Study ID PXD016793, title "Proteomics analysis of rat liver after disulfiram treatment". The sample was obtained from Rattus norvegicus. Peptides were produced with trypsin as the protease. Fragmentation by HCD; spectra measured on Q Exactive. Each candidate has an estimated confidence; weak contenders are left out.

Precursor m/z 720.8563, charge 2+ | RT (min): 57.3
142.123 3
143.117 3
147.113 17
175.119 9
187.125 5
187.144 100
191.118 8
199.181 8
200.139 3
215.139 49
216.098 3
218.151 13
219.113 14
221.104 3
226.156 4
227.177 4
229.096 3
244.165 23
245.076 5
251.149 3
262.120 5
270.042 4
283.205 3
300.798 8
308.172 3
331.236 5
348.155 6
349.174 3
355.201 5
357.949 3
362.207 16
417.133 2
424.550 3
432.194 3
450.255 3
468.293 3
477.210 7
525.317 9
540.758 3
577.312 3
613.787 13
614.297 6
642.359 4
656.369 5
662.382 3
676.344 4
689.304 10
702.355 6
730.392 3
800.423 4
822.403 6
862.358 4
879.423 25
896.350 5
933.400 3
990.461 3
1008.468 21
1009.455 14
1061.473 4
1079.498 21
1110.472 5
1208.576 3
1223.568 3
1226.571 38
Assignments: 147.113 y(1) +K | 218.151 y(2) +A | 331.236 y(3) +L | 468.293 y(4) +H | 525.317 y(5) +G | 662.382 y(6) +H | 822.403 y(7) +C(+57.02) | 879.423 y(8) +G | 1008.468 y(9) +E | 1079.498 y(10) +A | 1226.571 y(11) +F | 613.787 y(11)^2+ | 215.139 b(2) +TI | 362.207 b(3) +F | 1110.472 b(10) | 1223.568 b(11) +L | 200.139 y(2)-H2O | 990.461 y(9)-H2O | 1208.576 y(11)-H2O | 187.144 a(2) | 191.118 int(FA-CO) | 219.113 int(FA) | 251.149 int(HL) | 308.172 int(GHL) | 348.155 int(FAE)
First choice: TIFAEGC(+57.02)HGHLAK [very high, 99%]
Elemental formula: C63H97N19O18S; Calculated mass: 1439.6980 Da; Intensity explained: 66%; From protein: Electron transfer flavoprotein-ubiquinone oxidoreductase, mitochondrial (Etfdh, Q6UPE1); Protein positions: 241-253; Taxon: Rattus norvegicus; Neutral mass: 1439.698 Da; Cleavage: one end was not made by the enzyme; Residues the ladder does not order: T1-I2